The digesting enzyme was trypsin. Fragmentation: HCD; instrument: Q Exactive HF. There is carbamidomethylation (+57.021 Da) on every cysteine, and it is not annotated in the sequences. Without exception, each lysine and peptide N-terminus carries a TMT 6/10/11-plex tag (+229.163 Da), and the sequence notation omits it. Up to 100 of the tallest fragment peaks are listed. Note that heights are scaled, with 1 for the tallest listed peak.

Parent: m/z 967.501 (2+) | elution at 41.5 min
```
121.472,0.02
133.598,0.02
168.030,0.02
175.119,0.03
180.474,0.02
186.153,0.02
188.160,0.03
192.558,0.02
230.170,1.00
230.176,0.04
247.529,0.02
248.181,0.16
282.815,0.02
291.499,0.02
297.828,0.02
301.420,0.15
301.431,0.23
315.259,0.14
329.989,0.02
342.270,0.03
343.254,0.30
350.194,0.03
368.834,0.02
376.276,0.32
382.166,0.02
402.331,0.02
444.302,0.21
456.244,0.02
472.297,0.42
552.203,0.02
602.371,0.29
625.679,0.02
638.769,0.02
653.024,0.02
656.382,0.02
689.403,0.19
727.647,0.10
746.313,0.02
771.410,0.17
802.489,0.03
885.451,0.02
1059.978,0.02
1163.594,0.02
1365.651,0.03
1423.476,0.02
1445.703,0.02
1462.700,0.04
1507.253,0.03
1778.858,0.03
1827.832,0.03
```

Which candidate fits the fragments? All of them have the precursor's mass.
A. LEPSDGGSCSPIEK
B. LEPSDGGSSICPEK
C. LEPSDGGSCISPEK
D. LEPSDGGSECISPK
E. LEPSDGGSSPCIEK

Option C. Matched b and y ions: 10 for A, 10 for B, 12 for C, 9 for D and 9 for E.

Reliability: near certain, 99%
Fragment annotation: 230.17 is intact tag | 315.26 is a1 | 343.25 is b1 | 376.28 is y1 | 444.30 is a2 | 472.30 is b2 | 602.37 is y3 | 656.38 is b4 | 689.40 is y4 | 771.41 is b5 | 802.49 is y5 | 885.45 is b7 | 1163.59 is y9 | 1365.65 is y11 | 1462.70 is y12